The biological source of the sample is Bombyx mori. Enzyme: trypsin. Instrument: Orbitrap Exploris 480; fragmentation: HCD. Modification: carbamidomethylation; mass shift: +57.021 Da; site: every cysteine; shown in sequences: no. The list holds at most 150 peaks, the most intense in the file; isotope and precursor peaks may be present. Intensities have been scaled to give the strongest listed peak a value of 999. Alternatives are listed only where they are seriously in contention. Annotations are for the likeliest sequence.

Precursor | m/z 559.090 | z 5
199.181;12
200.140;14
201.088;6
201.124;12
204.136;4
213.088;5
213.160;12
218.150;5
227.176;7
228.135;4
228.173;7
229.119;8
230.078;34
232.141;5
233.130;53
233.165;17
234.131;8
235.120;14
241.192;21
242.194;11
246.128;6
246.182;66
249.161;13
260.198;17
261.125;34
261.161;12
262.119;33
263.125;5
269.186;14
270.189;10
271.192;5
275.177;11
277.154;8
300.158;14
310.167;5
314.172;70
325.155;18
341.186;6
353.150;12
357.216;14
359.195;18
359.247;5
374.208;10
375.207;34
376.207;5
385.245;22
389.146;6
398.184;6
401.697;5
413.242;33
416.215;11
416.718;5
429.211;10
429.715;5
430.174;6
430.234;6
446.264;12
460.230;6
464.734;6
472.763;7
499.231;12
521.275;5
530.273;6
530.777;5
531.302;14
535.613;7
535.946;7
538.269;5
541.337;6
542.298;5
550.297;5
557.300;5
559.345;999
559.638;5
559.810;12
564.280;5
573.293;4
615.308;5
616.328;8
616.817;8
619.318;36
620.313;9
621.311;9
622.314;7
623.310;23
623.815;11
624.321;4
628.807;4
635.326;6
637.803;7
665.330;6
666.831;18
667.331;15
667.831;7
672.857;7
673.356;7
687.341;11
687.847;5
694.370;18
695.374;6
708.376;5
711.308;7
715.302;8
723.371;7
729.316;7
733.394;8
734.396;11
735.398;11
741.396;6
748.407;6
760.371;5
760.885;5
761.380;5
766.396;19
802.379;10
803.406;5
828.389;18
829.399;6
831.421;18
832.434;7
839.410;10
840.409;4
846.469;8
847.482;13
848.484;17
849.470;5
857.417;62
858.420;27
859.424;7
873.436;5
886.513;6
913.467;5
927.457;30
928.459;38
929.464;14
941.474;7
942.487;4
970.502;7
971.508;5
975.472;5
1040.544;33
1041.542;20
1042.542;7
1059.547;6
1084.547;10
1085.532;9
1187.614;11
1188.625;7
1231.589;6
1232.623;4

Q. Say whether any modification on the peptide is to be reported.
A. No, there is none to report.

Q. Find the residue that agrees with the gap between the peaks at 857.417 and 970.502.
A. Peak-to-peak difference 113.085; matches leucine or isoleucine (L/I), residue mass 113.084.

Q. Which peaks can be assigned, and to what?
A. 857.417 [y7], 1040.544 [b9], 927.457 [b8], 858.420 [y7 isotope], 623.310 [y5], 1041.542 [b9 isotope], 359.195 [y3], 213.160 [b2], 1187.614 [b10], 429.211 [y7 2+], 839.410 [y7-H2O], 1084.547 [y9], 672.857 [y11 2+], 535.613 [y13 3+], 535.946 [y13 3+ isotope], 1042.542 [b9 2nd isotope], 970.502 [y8], 673.356 [y11 2+ isotope], 1188.625 [b10 isotope], 859.424 [y7 2nd isotope], 341.186 [y3-H2O], 1231.589 [y20-H2O 2+], 665.330 [y16 3+], 741.396 [b6], 760.371 [y6], 429.715 [y7 2+ isotope], 761.380 [y6 isotope], 971.508 [y8 isotope], 840.409 [y7-H2O isotope]

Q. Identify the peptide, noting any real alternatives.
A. VLVYHEGELFPYLFNIPHYTPDK
Certainty: 99%

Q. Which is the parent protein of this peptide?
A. Arylphorin (100862800, G9I6Y1), residues 671 to 693; number of other genes with the same peptide: 1.

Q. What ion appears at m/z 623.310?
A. The signal at m/z 623.310 corresponds to y5, namely the last 5 residues (YTPDK), charge 1+.